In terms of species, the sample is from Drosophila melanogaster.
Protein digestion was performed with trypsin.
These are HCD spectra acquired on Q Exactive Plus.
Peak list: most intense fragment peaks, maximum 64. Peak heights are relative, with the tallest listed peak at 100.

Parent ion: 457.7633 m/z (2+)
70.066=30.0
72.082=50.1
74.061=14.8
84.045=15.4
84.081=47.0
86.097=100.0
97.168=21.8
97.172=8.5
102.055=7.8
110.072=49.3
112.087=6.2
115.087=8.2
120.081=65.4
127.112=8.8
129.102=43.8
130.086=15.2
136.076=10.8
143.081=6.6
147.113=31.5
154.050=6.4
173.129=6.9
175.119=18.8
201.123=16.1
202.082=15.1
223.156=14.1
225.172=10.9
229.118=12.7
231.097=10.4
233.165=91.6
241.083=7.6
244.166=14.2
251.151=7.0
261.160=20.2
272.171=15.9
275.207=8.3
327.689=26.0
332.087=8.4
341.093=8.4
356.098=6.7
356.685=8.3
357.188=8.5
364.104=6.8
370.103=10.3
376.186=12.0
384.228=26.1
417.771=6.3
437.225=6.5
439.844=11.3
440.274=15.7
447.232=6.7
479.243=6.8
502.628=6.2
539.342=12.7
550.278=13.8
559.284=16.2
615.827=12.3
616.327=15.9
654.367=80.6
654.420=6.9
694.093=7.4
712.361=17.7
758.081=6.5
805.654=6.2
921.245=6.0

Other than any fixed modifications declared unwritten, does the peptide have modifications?
No modifications to list.

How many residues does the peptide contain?
Its length is 7 residues.

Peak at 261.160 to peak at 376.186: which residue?
Observed difference: 115.026. Matching residue: aspartate (D). Residue mass: 115.027.

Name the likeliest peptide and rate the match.
FIDVHRK (confident)

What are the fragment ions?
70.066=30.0 none
72.082=50.1 immonium V
74.061=14.8 none
84.045=15.4 none
84.081=47.0 immonium K-NH3
86.097=100.0 immonium L/I
97.168=21.8 none
97.172=8.5 none
102.055=7.8 none
110.072=49.3 immonium H
112.087=6.2 immonium R-NH3
115.087=8.2 none
120.081=65.4 immonium F
127.112=8.8 none
129.102=43.8 y1-H2O
130.086=15.2 y1-NH3
136.076=10.8 none
143.081=6.6 none
147.113=31.5 y1
154.050=6.4 none
173.129=6.9 none
175.119=18.8 none
201.123=16.1 int(ID-CO)
202.082=15.1 none
223.156=14.1 none
225.172=10.9 none
229.118=12.7 int(ID)
231.097=10.4 none
233.165=91.6 a2
241.083=7.6 none
244.166=14.2 none
251.151=7.0 none
261.160=20.2 b2
272.171=15.9 none
275.207=8.3 none
327.689=26.0 y5^2
332.087=8.4 none
341.093=8.4 none
356.098=6.7 none
356.685=8.3 none
357.188=8.5 none
364.104=6.8 none
370.103=10.3 none
376.186=12.0 b3
384.228=26.1 y6^2
417.771=6.3 none
437.225=6.5 none
439.844=11.3 none
440.274=15.7 y3
447.232=6.7 none
479.243=6.8 none
502.628=6.2 none
539.342=12.7 y4
550.278=13.8 none
559.284=16.2 none
615.827=12.3 none
616.327=15.9 none
654.367=80.6 y5
654.420=6.9 none
694.093=7.4 none
712.361=17.7 none
758.081=6.5 none
805.654=6.2 none
921.245=6.0 none

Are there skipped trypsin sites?
1, after R6.

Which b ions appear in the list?
b2 and b3.